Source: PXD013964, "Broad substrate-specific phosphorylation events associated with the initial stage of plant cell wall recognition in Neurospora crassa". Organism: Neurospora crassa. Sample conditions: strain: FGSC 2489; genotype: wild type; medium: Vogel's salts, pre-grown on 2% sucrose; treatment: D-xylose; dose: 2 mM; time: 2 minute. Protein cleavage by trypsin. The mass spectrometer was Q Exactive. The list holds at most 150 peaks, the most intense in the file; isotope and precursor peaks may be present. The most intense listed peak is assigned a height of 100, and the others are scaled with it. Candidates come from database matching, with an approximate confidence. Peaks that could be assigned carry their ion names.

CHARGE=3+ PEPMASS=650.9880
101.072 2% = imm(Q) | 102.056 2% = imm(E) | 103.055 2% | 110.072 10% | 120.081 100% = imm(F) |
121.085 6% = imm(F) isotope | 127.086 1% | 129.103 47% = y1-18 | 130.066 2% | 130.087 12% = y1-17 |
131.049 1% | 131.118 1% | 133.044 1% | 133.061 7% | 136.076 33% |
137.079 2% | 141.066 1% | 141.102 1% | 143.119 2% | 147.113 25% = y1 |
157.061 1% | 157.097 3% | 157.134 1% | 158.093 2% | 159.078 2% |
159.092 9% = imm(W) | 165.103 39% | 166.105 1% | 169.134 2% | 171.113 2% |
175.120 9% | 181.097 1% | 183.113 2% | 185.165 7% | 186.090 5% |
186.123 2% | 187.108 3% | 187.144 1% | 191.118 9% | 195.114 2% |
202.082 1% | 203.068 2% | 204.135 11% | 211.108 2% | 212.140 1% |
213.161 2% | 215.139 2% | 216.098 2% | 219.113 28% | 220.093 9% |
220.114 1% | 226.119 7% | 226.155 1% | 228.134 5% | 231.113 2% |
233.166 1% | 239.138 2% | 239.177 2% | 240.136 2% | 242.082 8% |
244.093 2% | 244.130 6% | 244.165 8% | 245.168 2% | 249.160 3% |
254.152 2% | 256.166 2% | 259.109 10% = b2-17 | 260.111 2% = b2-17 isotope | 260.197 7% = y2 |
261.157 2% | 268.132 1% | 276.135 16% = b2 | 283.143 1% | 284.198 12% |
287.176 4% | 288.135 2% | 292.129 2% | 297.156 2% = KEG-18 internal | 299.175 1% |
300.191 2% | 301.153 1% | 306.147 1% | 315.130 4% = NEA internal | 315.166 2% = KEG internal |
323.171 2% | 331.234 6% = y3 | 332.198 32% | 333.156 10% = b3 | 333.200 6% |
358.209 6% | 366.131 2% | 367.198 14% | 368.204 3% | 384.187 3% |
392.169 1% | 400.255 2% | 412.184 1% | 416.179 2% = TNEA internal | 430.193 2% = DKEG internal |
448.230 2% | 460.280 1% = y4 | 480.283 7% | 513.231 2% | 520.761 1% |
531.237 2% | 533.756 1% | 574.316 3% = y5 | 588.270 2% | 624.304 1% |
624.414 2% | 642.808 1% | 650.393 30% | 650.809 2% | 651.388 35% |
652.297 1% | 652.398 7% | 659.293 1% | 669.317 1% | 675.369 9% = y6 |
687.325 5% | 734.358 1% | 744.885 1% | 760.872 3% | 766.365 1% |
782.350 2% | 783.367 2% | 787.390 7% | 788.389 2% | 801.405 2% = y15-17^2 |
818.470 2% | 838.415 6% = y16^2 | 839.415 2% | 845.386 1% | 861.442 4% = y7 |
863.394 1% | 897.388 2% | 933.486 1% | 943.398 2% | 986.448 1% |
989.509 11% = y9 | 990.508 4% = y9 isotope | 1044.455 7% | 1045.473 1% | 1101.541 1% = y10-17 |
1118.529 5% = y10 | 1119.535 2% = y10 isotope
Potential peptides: {"FQGVGTDKEGAWTNEAIK": 0.99}
Modifications: none
Chemical formula: C86H131N23O29
Calculated monoisotopic mass: 1949.9483 Da
Intensity explained: 37%
Cleavages seen: 11 of 17
From protein: Uncharacterized protein (NCU01649, Q1K4Z3)
Protein positions: 254-271
Order not fixed by the main ion series: F1-Q2, V4-K8, G10-A11